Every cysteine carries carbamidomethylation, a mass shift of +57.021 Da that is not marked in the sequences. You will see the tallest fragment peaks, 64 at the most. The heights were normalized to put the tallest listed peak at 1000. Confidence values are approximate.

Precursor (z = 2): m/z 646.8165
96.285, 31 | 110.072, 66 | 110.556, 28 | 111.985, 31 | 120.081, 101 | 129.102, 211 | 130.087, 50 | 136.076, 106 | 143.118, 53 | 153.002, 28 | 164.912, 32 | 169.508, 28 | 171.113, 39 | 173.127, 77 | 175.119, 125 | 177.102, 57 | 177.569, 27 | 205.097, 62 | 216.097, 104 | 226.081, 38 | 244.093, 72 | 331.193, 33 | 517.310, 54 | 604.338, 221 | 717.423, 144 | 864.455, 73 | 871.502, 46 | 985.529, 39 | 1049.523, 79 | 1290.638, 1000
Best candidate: NENAM[Oxidation]ISTLAGR, probability 0.99
Formula: C51H89N17O20S | Intensity explained: 31% | Bond coverage: 6 of 11 | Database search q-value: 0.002 | Neutral mass: 1291.618 Da | Specificity: one end was not made by the enzyme | Stretches of unproven order: N1-E2, N3-A4, T8-G11
Peak identities: 175.119 y1, 216.097 a2, 226.081 b2-H2O, 244.093 b2, 517.310 y5, 604.338 y6, 717.423 y7, 864.455 y8, 871.502 y9-CH4SO, 1049.523 y10

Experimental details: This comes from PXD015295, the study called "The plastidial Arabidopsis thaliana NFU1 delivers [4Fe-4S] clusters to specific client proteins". The sample material stems from Arabidopsis thaliana. Sample details: material: seedlings; time: 14 days; extract: anti-GFP co-immunoprecipitate. Cleaved with trypsin. MS instrument: Q Exactive. The software merged each recognised isotope cluster into one peak at charge 1.